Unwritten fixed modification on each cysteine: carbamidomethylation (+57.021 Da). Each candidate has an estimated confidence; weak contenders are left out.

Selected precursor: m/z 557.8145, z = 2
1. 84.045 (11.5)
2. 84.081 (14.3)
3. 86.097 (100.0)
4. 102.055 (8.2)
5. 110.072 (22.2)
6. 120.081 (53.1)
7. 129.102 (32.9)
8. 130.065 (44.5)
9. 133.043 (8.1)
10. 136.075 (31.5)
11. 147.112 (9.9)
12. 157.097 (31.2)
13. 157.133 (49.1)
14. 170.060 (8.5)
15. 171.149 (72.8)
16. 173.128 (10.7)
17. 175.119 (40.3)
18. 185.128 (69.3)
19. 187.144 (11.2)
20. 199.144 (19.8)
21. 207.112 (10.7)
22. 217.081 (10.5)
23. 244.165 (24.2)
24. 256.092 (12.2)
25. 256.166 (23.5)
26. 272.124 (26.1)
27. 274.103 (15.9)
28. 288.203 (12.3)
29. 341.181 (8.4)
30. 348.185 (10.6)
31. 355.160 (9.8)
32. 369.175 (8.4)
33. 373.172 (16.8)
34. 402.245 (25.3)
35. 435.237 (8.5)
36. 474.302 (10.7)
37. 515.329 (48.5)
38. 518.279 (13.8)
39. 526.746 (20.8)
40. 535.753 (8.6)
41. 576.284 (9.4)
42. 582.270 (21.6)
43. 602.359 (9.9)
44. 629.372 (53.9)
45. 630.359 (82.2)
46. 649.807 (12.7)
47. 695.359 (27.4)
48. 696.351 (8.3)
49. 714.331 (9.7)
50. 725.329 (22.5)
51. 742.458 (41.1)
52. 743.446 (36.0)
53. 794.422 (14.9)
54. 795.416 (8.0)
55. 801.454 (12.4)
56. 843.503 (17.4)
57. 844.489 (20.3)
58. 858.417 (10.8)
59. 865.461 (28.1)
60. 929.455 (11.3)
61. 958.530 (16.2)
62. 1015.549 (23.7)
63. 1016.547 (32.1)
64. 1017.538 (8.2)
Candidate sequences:
1. VGDTLNLNLR | 99%
Modifications: none; Chemical formula: C47H83N15O16; Theoretical neutral mass: 1113.6142 Da; Error: +0.2 ppm; Matched intensity: 35%; Bond coverage: 9 of 9; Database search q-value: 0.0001; Precursor neutral mass: 1113.614 Da; Residues whose order the peaks leave open: none
Fragment ions: 86.097 -> Imm-L/I, 129.102 -> a2, 157.097 -> b2, 175.119 -> y1, 256.092 -> internal-GDT-18, 272.124 -> b3, 274.103 -> internal-GDT, 288.203 -> y2, 355.160 -> b4-18, 373.172 -> b4, 402.245 -> y3, 515.329 -> y4, 629.372 -> y5, 696.351 -> b7-17, 742.458 -> y6, 843.503 -> y7, 958.530 -> y8, 1015.549 -> y9

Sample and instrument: Organism(s): Homo sapiens. The peptides result from digestion with trypsin. Measurements were performed with Q Exactive HF as the instrument.